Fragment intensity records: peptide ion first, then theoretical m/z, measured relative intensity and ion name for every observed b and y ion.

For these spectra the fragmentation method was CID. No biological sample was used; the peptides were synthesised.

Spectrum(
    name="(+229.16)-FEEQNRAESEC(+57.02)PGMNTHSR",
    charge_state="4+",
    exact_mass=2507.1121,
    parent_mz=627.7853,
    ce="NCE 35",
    mz_values=[200.109, 250.632, 262.151, 307.654, 373.174, 377.239, 399.210, 401.685, 450.211, 468.859, 492.538, 500.258, 506.281, 517.267, 530.227, 544.572, 552.785, 582.586, 594.748, 614.300, 617.307, 635.324, 638.264, 660.823, 668.287, 702.785, 711.301, 725.344, 738.304, 745.341, 749.663, 763.382, 778.674, 802.362, 805.359, 816.354, 853.886, 873.376, 882.396, 899.415, 947.917, 1004.938, 1033.526, 1055.462],
    intensity_values=[0.01, 0.01, 0.06, 0.03, 0.04, 0.02, 0.12, 0.01, 0.68, 0.01, 0.01, 0.18, 0.05, 0.05, 0.17, 0.02, 0.07, 0.05, 0.03, 0.48, 0.17, 0.06, 0.02, 0.13, 0.06, 0.01, 0.08, 0.94, 0.03, 0.18, 0.06, 0.02, 0.10, 0.18, 1.00, 0.01, 0.02, 0.03, 0.81, 0.41, 0.09, 0.05, 0.01, 0.04],
    assignment=["y3++", "y4++", "y2", "y5++", "y6++", "b1", "y3", "y7++", "y8++", "y12+++", "y13+++", "y4", "b2", "b6++", "y9++", "y14+++", "b7++", "y15+++", "y10++", "y5", "b8++", "b3", "y11++", "b9++", "y17+++", "y12++", "y18+++", "b10++", "y13++", "y6", "b17+++", "b4", "b18+++", "y7", "b11++", "y14++", "b12++", "y15++", "b13++", "y8", "b14++", "b15++", "b6", "b16++"]
)

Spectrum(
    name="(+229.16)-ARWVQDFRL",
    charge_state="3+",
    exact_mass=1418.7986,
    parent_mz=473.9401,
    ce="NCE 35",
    mz_values=[229.158, 322.198, 435.271, 457.308, 493.274, 550.298, 566.809, 678.357],
    intensity_values=[0.04, 0.50, 1.00, 0.17, 0.98, 0.04, 0.07, 0.07],
    assignment=["b2++", "b3++", "y3", "b2", "b6++", "y4", "b7++", "y5"]
)

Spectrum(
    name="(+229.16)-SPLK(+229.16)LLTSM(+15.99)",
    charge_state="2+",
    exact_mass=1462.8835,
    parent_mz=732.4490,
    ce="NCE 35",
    mz_values=[253.085, 317.202, 354.133, 442.802, 467.217, 499.344, 527.339, 555.886, 574.352, 580.301, 606.410, 649.926, 884.597, 937.559, 997.681, 1110.765, 1147.696, 1211.813, 1298.845],
    intensity_values=[0.03, 0.23, 0.02, 0.17, 0.01, 0.43, 0.04, 1.00, 0.06, 0.02, 0.83, 0.68, 0.08, 0.05, 0.09, 0.15, 0.28, 0.05, 0.01],
    assignment=["y2", "b1", "y3", "b4++", "y4", "b5++", "b3", "b6++", "y8++", "y5", "b7++", "b8++", "b4", "y6", "b5", "b6", "y8", "b7", "b8"]
)

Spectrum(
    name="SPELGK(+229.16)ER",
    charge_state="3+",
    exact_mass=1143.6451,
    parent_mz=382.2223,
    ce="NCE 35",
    mz_values=[175.119, 185.092, 304.162, 314.135, 331.213, 359.724, 416.266, 421.253, 427.219, 480.787, 484.240, 485.774, 529.314],
    intensity_values=[0.08, 0.09, 0.09, 0.12, 0.06, 0.62, 0.31, 0.02, 0.09, 1.00, 0.03, 0.10, 0.16],
    assignment=["y1", "b2", "y2", "b3", "y3++", "y4++", "y5++", "b6++", "b4", "y6++", "b5", "b7++", "y7++"]
)

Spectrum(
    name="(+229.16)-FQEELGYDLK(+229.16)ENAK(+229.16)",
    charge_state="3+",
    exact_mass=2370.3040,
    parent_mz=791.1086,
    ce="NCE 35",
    mz_values=[376.276, 377.239, 447.313, 505.297, 524.332, 561.356, 580.874, 634.340, 638.387, 690.398, 719.919, 748.430, 763.382, 804.972, 841.464, 869.493, 876.466, 905.985, 933.488, 963.006, 998.044, 1047.656, 1096.551, 1160.740, 1211.578, 1324.662, 1495.852],
    intensity_values=[0.06, 0.06, 0.05, 0.05, 0.06, 0.11, 1.00, 0.10, 0.06, 0.12, 0.05, 0.16, 0.16, 0.14, 0.13, 0.15, 0.08, 0.16, 0.09, 0.11, 0.13, 0.02, 0.03, 0.02, 0.36, 0.02, 0.01],
    assignment=["y1", "b1", "y2", "b2", "y5++", "y3", "y6++", "b3", "y7++", "y4", "y8++", "y9++", "b4", "y10++", "b10++", "y11++", "b5", "b11++", "b6", "b12++", "y13++", "y5", "b7", "y6", "b8", "b9", "y9"]
)

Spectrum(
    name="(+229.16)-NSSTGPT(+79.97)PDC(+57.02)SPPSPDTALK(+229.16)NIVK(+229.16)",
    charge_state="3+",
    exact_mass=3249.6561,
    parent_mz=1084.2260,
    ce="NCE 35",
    mz_values=[376.276, 619.325, 672.953, 676.346, 702.471, 778.992, 822.508, 871.035, 919.561, 954.413, 963.077, 1043.093, 1051.466, 1059.729, 1149.132, 1166.493, 1172.813, 1239.639, 1288.166, 1316.677, 1326.523, 1344.898, 1438.201, 1454.232, 1556.978],
    intensity_values=[0.03, 0.02, 0.06, 0.02, 0.01, 0.04, 0.02, 0.02, 0.22, 0.03, 0.03, 0.09, 1.00, 0.02, 0.32, 0.03, 0.01, 0.02, 0.01, 0.01, 0.01, 0.02, 0.01, 0.02, 0.01],
    assignment=["y1", "b4", "y8++", "b5", "y4", "y10++", "y11++", "y12++", "y13++", "b7", "y14++", "y15++", "b8", "y5", "y17++", "b9", "y6", "y18++", "y19++", "y20++", "b10", "y8", "b23++", "y23++", "y10"]
)

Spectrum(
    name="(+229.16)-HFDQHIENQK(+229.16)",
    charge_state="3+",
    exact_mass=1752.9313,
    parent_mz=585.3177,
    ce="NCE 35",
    mz_values=[309.692, 367.229, 376.276, 379.195, 430.756, 447.725, 499.285, 504.334, 514.298, 563.314, 568.788, 618.377, 620.828, 625.809, 629.324, 689.839, 694.362, 747.420, 757.383, 860.504, 894.442, 997.563, 1007.526],
    intensity_values=[0.02, 0.03, 0.20, 0.04, 0.04, 0.73, 0.09, 0.66, 0.03, 0.46, 0.38, 0.48, 0.03, 0.10, 1.00, 0.20, 0.02, 0.83, 0.35, 0.20, 0.15, 0.01, 0.01],
    assignment=["y3++", "b1", "y1", "b4++", "y5++", "b5++", "y6++", "y2", "b2", "y7++", "b7++", "y3", "y8++", "b8++", "b3", "b9++", "y9++", "y4", "b4", "y5", "b5", "y6", "b6"]
)